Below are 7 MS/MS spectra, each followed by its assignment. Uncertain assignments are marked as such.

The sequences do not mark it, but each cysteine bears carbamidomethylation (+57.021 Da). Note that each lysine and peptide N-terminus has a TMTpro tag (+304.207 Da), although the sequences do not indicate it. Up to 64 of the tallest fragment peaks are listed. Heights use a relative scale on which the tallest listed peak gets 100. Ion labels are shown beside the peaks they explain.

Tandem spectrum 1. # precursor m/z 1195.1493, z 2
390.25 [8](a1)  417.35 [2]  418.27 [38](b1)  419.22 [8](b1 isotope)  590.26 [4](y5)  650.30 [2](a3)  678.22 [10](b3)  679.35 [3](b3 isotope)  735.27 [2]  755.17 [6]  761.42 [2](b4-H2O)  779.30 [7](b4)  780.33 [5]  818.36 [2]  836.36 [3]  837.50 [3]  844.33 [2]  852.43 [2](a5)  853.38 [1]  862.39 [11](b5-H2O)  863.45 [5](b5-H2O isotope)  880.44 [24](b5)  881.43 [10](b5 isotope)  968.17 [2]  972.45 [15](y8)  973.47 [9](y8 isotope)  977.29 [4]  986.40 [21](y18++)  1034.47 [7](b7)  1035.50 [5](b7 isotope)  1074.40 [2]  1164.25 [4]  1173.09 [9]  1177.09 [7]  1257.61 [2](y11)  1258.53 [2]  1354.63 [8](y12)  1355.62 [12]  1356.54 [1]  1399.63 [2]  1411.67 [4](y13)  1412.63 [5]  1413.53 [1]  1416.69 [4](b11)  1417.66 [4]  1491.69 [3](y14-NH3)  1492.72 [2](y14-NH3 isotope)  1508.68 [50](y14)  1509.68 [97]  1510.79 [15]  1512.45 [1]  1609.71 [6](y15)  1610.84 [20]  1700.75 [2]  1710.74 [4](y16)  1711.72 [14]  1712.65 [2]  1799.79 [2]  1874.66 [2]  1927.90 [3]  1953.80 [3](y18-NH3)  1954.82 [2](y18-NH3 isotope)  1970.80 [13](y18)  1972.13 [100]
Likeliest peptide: LPYTTPGPPSTPWVTNVTR selected as M+1
Est. probability: 90%
Alternative assignments: LPYTTPGPPSTPWVTN[+0.9840]VTR (5%)
Modifications: only the fixed ones | Protein match: Titin (TTN, Q8WZ42) | Taxon: Homo sapiens

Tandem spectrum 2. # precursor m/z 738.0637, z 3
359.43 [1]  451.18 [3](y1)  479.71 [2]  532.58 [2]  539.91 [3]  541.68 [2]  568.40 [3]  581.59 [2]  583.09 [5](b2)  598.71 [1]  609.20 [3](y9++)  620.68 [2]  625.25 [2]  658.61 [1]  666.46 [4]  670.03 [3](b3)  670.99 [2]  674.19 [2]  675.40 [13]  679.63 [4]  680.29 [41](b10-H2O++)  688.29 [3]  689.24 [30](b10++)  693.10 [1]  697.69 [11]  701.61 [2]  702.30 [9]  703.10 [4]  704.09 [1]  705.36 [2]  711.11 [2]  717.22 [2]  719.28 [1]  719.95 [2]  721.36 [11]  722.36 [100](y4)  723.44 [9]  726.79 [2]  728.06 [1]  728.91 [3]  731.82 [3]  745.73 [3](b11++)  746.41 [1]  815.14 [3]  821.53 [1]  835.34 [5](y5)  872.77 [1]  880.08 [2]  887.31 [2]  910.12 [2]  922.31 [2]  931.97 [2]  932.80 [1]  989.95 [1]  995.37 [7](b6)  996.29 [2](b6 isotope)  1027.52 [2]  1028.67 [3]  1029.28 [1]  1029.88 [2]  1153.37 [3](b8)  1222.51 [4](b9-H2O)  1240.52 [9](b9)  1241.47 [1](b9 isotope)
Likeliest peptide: YDSPIN[+0.9840]SASHIPSSK
Est. probability: 95%
Alternative assignments: nothing close
Modifications: deamidation on N6 | Protein match: Actin-binding LIM protein 1 (ABLIM1, O14639) | Taxon: Homo sapiens

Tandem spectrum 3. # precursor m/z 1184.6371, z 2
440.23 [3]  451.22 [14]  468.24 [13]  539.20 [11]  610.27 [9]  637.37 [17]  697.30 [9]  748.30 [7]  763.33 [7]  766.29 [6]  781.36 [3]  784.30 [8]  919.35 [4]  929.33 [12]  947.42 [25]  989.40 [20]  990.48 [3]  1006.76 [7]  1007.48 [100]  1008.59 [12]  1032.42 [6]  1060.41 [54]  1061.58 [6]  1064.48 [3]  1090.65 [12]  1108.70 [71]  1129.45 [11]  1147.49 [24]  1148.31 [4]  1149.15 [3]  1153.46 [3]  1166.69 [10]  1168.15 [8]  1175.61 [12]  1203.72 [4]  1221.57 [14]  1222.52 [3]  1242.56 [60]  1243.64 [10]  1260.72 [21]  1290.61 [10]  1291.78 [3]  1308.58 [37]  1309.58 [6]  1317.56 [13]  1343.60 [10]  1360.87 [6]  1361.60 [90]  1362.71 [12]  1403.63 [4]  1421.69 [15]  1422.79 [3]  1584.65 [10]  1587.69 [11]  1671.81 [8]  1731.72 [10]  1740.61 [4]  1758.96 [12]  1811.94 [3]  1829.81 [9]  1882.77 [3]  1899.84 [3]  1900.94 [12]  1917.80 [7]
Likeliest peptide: unknown

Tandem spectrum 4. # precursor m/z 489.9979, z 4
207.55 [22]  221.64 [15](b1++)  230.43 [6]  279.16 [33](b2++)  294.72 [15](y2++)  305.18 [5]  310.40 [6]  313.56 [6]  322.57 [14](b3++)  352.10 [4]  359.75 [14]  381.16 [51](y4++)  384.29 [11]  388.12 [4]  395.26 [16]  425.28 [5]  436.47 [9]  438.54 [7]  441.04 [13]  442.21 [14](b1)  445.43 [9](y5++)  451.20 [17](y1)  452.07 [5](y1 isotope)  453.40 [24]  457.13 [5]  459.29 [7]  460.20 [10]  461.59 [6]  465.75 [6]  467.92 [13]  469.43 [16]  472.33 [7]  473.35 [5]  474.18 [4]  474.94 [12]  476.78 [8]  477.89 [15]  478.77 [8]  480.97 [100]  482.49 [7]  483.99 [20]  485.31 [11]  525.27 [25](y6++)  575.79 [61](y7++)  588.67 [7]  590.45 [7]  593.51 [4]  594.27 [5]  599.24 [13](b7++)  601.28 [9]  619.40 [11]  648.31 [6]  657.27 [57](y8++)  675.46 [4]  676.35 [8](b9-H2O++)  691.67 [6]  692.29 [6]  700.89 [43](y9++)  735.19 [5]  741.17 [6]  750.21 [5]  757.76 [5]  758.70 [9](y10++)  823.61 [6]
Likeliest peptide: HN[+0.9840]SYTCEATHK
Est. probability: 98%
Alternative assignments: nothing close
Modifications: deamidation on N2

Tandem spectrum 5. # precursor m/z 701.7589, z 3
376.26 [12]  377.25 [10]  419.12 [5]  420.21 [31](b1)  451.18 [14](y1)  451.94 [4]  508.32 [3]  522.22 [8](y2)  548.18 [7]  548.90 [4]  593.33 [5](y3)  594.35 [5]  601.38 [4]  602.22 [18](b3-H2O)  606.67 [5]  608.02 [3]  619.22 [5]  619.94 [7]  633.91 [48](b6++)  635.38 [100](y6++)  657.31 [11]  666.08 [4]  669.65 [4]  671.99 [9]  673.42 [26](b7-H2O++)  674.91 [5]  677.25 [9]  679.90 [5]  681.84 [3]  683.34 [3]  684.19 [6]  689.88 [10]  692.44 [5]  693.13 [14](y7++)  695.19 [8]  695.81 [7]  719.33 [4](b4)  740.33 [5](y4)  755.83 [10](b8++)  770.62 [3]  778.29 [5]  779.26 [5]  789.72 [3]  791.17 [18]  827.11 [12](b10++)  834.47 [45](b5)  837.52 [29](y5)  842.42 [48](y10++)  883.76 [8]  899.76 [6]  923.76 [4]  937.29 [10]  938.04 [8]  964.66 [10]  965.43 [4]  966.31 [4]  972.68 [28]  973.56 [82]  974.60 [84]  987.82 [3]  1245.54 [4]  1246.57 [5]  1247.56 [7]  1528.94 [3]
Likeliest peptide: N[+0.9840]SLVDKPFAAK
Est. probability: 99%
Alternative assignments: nothing close
Modifications: deamidation on N1 | Protein match: Four and a half LIM domains protein 2 (FHL2, Q14192) | Taxon: Homo sapiens

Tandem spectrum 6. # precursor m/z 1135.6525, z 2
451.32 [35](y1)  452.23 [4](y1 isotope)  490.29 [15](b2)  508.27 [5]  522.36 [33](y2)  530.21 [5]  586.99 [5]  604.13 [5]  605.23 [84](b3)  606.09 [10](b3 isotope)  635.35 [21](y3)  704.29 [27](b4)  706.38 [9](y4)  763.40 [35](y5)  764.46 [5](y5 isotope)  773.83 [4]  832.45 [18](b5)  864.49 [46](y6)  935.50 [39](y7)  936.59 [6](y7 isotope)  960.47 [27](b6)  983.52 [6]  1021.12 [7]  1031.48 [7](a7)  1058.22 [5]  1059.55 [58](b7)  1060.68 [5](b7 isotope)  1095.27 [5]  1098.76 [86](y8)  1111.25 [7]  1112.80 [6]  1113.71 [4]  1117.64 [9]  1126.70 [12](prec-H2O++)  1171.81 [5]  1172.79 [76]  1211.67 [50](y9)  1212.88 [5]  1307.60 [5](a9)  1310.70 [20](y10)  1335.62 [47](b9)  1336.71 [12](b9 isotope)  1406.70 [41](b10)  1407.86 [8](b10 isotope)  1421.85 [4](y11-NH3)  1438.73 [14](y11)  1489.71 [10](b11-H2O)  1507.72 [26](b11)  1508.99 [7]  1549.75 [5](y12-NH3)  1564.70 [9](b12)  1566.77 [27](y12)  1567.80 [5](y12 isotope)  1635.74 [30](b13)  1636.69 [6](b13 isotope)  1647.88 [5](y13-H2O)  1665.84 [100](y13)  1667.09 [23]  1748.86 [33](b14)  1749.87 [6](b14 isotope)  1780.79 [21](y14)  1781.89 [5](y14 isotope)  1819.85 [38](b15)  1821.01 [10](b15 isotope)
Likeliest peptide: GQN[+0.9840]VQQVIYATGALAK
Est. probability: 95%
Alternative assignments: nothing close
Modifications: deamidation on N3 | Protein match: Myosin-7 (MYH7, P12883) | Taxon: Homo sapiens

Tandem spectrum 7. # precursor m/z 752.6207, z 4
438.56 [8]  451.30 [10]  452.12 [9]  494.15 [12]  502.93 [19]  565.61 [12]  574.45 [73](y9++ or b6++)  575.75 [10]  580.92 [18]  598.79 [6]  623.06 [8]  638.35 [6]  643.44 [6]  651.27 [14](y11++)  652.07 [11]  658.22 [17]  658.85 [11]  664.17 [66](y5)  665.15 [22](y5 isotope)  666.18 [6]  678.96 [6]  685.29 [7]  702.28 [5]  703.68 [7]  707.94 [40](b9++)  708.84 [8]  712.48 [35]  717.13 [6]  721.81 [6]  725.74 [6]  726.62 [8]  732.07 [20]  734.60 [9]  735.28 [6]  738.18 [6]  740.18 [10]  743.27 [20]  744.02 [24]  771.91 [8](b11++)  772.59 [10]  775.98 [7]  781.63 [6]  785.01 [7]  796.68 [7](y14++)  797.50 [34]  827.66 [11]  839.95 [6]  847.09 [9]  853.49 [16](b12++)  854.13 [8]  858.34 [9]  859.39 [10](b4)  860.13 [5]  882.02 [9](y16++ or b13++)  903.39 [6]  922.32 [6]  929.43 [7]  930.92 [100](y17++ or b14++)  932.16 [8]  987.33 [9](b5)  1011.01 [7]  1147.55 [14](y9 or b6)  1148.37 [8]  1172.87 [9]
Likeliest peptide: YIYDQCPAVAGYGPIEQLPDYNR selected as M+1
Est. probability: 98%
Alternative assignments: nothing close
Modifications: only the fixed ones | Protein match: Cytochrome b-c1 complex subunit 1, mitochondrial (UQCRC1, P31930) | Taxon: Homo sapiens

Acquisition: Species: Homo sapiens. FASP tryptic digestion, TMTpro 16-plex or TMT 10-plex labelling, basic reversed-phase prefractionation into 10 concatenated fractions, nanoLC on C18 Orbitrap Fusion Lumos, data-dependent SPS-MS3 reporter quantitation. The protease used was trypsin. Fragmentation by CID; spectra measured on Orbitrap Fusion Lumos. Fragment tolerance: 0.5 m/z.